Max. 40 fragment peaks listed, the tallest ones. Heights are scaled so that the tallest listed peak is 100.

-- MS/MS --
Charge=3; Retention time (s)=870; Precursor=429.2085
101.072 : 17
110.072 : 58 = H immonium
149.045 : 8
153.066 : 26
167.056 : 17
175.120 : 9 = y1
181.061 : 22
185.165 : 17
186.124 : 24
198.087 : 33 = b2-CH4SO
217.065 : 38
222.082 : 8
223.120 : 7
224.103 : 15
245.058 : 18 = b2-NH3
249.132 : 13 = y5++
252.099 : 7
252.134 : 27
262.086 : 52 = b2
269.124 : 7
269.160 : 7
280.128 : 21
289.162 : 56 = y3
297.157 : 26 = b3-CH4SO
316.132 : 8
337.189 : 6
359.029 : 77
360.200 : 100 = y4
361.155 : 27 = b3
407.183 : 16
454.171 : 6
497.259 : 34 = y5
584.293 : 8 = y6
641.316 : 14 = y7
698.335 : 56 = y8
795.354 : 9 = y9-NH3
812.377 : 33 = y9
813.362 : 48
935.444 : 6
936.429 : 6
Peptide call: M(ox)NVLNGGSHAGGR (0.99)
Modified residues: oxidation on M1 | Theoretical neutral mass: 1284.5993 Da | Precursor mass error: +3.4 ppm | Cleavages seen: 10 of 12 | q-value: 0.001 | Species: Sordaria macrospora | Measured neutral mass: 1284.604 Da | Specificity: one end was not made by the enzyme | Residues the ladder does not order: M1-N2

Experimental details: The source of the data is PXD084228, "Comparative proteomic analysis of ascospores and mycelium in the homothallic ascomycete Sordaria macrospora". The sample was obtained from Sordaria macrospora. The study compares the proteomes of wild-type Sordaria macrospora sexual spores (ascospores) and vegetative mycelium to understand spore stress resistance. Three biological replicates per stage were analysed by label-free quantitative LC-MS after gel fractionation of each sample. Conditions of this sample: genotype: wild type; medium: SWG medium. Peptides were produced with trypsin as the protease. Data were collected with HCD fragmentation on Q Exactive HF.